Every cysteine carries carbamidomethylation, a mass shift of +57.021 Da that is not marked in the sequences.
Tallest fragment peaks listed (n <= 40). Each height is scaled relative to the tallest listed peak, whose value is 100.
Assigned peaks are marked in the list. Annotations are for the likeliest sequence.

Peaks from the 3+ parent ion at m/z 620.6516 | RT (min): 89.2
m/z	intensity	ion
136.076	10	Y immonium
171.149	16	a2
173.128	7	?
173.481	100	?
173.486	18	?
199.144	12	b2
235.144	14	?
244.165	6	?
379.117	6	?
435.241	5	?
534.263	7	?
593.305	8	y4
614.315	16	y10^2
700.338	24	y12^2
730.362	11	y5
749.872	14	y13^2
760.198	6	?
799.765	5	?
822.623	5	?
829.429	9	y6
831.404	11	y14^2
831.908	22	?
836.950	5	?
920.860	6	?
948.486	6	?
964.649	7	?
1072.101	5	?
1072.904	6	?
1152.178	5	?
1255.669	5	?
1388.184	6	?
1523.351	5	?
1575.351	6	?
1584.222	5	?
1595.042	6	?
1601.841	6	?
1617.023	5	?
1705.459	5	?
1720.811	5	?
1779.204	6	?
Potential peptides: {"VVYVGDGNNIVHSW[+31.9898]LR": 0.35}
Observed mass: 1858.933 Da

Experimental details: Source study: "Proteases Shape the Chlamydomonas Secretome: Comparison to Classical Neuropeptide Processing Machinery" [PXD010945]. The sample derives from Chlamydomonas reinhardtii. Sample details: material: soluble secretome of mating gametes; extract: SDS-PAGE gel slice, tryptic digest. Digest: trypsin. Setup: Orbitrap Fusion, HCD.